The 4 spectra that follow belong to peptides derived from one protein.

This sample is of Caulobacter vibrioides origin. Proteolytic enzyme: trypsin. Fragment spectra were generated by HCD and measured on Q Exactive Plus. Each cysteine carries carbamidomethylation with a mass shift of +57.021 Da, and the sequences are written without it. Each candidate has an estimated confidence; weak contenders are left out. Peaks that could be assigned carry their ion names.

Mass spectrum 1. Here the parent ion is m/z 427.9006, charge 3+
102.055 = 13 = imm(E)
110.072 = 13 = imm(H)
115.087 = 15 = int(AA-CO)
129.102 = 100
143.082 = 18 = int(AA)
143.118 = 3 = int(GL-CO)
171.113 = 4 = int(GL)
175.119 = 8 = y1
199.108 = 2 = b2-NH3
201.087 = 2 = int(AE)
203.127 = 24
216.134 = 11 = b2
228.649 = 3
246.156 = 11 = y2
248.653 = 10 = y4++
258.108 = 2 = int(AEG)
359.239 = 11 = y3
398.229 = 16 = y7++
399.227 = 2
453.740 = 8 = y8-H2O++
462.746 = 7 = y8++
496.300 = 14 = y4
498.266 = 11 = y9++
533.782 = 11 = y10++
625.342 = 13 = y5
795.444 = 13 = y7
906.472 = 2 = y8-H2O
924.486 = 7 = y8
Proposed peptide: SKAAEGLEHLAR
Posterior probability: 0.99

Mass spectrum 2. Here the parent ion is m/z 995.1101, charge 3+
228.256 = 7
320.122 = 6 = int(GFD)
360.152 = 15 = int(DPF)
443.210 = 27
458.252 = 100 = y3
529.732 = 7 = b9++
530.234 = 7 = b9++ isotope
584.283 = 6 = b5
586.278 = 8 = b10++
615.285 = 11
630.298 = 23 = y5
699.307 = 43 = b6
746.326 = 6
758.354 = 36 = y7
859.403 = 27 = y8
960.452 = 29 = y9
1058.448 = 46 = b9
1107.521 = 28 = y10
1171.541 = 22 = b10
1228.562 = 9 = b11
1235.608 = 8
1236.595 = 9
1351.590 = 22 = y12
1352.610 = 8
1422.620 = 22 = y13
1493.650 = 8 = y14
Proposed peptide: RPTDNDPFDLGFDAADEFTTGAGDPWR
Posterior probability: 0.99

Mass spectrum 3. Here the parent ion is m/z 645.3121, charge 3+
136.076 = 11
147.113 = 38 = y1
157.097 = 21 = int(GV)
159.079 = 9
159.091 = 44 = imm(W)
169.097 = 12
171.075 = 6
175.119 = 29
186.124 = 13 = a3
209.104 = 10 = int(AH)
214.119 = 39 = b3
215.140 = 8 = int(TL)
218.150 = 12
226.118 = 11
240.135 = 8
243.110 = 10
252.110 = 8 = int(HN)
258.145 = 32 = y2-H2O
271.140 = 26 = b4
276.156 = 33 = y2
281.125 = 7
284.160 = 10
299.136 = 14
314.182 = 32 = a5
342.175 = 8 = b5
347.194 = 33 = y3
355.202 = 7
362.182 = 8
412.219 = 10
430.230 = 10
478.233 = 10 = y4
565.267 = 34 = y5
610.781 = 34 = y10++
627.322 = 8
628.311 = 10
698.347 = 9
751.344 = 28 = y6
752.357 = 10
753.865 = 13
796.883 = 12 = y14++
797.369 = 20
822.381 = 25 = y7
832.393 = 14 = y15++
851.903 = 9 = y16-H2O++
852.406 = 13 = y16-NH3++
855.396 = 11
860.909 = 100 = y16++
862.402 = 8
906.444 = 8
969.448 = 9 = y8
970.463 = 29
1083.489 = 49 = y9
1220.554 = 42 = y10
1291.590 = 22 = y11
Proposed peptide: GGVGASTLAHNFAWSMAEK
Posterior probability: 0.99

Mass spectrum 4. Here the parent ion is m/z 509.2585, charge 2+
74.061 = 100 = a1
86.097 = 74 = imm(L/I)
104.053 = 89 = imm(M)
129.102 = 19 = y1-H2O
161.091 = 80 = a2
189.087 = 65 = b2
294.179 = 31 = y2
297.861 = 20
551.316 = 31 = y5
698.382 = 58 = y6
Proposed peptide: TSMFSGLFK
Posterior probability: 0.99

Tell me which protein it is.
Pilus assembly ATPase CpaE (cpaE, A0A0H3CAK9).

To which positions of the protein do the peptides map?
RPTDNDPFDLGFDAADEFTTGAGDPWR (2-28), GGVGASTLAHNFAWSMAEK (267-285), SKAAEGLEHLAR (483-494), TSMFSGLFK (507-515).

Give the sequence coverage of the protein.
13%, that is 67 of 517 residues.